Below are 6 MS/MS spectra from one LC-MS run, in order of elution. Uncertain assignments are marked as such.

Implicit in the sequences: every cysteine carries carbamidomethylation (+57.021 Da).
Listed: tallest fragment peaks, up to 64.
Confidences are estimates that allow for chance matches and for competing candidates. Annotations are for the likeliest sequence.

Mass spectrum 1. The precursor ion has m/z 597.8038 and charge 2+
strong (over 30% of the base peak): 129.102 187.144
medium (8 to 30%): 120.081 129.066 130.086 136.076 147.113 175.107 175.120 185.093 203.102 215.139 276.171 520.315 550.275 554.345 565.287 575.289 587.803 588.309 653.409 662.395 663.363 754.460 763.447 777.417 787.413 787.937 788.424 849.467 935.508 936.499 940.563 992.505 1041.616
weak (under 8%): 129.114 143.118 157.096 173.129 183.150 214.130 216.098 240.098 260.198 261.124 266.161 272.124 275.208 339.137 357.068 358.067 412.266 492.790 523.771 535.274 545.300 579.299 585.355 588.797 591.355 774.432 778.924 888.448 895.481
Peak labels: y1-H2O = 129.102 | y7 = 777.417 | y1-NH3 = 130.086 | y4 = 520.315 | y1 = 147.113 | y9 = 992.505 | b2 = 203.102 | a2 = 175.107 | y6 = 662.395 | b2-H2O = 185.093 | immonium Y = 136.076 | p-H2O++ = 588.797 | b3-H2O = 272.124 | y5 = 591.355 | y8-NH3 = 888.448 | y2 = 260.198
Ranked matches:
* TTSQN(+0.98)AAPYIK (confidence 98%)

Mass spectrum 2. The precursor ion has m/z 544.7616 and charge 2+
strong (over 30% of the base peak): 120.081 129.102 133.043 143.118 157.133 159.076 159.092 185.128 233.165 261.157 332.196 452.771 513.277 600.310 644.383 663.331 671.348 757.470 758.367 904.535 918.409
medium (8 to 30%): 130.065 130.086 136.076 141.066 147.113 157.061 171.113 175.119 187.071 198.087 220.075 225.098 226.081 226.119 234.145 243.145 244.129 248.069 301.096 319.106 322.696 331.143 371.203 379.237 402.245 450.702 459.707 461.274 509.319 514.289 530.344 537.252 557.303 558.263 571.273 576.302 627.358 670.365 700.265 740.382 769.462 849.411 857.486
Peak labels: immonium C(cam) = 133.043 | y6 = 600.310 | a2 = 143.118 | y9 = 918.409 | y7 = 671.348 | y5 = 513.277 | y1 = 175.119 | b2 = 171.113 | b3 = 331.143 | internal CSA-H2O = 301.096 | internal CSA = 319.106 | y9++ = 459.707 | y9-H2O++ = 450.702
Ranked matches:
* GICSASGLN(-17.03)AR (confidence 70%)
* anything else (confidence 30%)

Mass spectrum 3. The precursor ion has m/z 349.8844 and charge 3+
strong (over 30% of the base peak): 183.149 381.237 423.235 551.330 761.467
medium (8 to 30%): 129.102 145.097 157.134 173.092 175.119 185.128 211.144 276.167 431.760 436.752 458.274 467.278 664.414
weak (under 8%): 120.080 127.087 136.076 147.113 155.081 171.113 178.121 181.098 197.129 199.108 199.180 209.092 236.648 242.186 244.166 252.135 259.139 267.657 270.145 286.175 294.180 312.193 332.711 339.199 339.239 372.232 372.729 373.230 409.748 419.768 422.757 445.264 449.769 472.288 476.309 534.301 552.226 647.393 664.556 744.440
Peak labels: y6++ = 381.237 | y4 = 551.330 | y6 = 761.467 | internal PI-CO = 183.149 | y3 = 423.235 | y5 = 664.414 | y8-H2O++ = 458.274 | a2 = 157.134 | y7++ = 431.760 | internal AT-CO = 145.097 | internal AT = 173.092 | b2 = 185.128 | internal PI = 211.144 | y2 = 276.167 | y1 = 175.119 | y8++ = 467.278 | y7-H2O++ = 422.757 | internal TP-CO = 171.113 | internal TP = 199.108 | y5++ = 332.711 | internal ATP-H2O = 252.135 | internal TP-H2O = 181.098 | internal AT-H2O = 155.081 | y6-H2O++ = 372.232 | internal PIK = 339.239 | y4-NH3 = 534.301 | immonium F = 120.080 | internal TPI = 312.193 | internal TPI-H2O = 294.180 | y6-NH3 = 744.440 | y2-NH3 = 259.139 | internal IK = 242.186 | internal ATP = 270.145 | b3 = 286.175 | y5-NH3 = 647.393 | y4-NH3++ = 267.657
Ranked matches:
* LATPIKFTR isolated at M+1 (confidence 99%)

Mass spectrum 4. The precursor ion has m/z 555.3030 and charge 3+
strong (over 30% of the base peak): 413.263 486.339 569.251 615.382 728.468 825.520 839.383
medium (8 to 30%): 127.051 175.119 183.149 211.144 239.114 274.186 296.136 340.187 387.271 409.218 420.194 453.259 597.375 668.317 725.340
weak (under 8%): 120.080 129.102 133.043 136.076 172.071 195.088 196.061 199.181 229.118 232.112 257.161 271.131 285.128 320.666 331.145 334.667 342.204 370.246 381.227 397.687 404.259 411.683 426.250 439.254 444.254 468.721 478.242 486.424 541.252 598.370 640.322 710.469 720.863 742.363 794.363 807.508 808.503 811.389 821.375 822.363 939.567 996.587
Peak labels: y5 = 615.382 | b8 = 839.383 | y7 = 825.520 | y6 = 728.468 | y4 = 486.339 | y7++ = 413.263 | b5 = 569.251 | internal PL-CO = 183.149 | y1 = 175.119 | b7 = 725.340 | b6 = 668.317 | b2 = 239.114 | y3 = 387.271 | b4 = 409.218 | y5-H2O = 597.375 | internal PL = 211.144 | b3 = 296.136 | y2 = 274.186 | internal PLE = 340.187 | b8++ = 420.194 | b5++ = 285.128 | internal GN = 172.071 | a8 = 811.389 | y7-H2O++ = 404.259 | y2-NH3 = 257.161 | b9++ = 468.721 | immonium C(cam) = 133.043 | internal GIC = 331.145 | y9 = 996.587 | y8 = 939.567 | a5 = 541.252 | a4 = 381.227 | internal HG = 195.088 | internal PLEV = 439.254 | internal LEV = 342.204 | b8-NH3 = 822.363 | b6++ = 334.667 | internal EV = 229.118 | a6 = 640.322 | y7-H2O = 807.508 | b8-NH3++ = 411.683 | b8-H2O = 821.375 | y3-NH3 = 370.246
Ranked matches:
* THGICVGNPLEVIVR (confidence 75%)
* anything else (confidence 25%)

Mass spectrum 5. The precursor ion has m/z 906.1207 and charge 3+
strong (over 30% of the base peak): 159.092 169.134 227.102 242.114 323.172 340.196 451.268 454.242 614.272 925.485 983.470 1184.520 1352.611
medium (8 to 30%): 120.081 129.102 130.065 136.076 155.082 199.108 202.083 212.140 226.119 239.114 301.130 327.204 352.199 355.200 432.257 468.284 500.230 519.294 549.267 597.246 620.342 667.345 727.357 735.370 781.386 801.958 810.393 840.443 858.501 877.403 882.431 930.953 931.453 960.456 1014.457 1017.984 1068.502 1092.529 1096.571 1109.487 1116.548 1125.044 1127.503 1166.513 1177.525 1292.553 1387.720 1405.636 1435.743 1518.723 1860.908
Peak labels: b3 = 242.114 | b4 = 355.200 | y19++ = 1068.502 | a4 = 327.204 | y20++ = 1125.044 | y13 = 1518.723 | b5 = 468.284 | y11 = 1292.553 | y12 = 1405.636 | y8 = 877.403 | y4 = 432.257 | immonium Y = 136.076 | y10 = 1177.525 | y9 = 1014.457 | y17++ = 960.456 | y18++ = 1017.984
Ranked matches:
* SPGLIITN(+0.98)SNTVLLDYHTDNDGLSR (confidence 90%)
* SPGLIITNSN(+0.98)TVLLDYHTDNDGLSR (confidence 10%)
Localization is not certain.

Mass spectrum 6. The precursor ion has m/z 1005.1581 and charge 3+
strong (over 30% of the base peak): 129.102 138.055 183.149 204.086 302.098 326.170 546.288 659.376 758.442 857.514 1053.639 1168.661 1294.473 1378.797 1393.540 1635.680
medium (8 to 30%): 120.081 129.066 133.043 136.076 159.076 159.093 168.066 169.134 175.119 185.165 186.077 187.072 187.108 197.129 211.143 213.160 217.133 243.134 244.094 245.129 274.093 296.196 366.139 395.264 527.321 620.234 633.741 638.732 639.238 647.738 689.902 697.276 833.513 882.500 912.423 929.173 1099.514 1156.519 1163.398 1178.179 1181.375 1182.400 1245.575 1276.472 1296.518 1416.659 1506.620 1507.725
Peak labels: y5 = 546.288 | y13 = 1378.797 | y10 = 1053.639 | internal PID = 326.170 | b11 = 1294.473 | b12 = 1393.540 | y11 = 1168.661 | y7 = 758.442 | y6 = 659.376 | b14 = 1635.680 | y8 = 857.514 | internal PI-CO = 183.149 | y1-H2O = 129.102 | y13++ = 689.902 | b10 = 1181.375 | b13 = 1506.620 | internal PI = 211.143 | immonium C(cam) = 133.043 | internal LE = 243.134 | b11++ = 647.738 | internal PVV = 296.196 | internal PV-CO = 169.134 | b11-NH3++ = 639.238 | internal LV = 213.160 | b11-H2O++ = 638.732 | internal PVVV = 395.264 | internal PV = 197.129 | y10++ = 527.321 | b5 = 620.234 | b10-H2O = 1163.398 | internal LV-CO = 185.165 | b11-H2O = 1276.472 | b12++ = 697.276
Ranked matches:
* SKECDN(+0.98)DDDTLVLEPIDPVVVLPSNTK (confidence 80%)
* anything else (confidence 20%)

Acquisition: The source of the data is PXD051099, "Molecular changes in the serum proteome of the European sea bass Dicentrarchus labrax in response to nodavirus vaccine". Species sampled: Dicentrarchus labrax. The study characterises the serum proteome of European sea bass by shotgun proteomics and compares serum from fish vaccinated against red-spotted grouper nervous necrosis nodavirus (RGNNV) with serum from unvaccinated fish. The sample: material: blood serum. Protein digestion was performed with trypsin. Instrument | Orbitrap Exploris 480.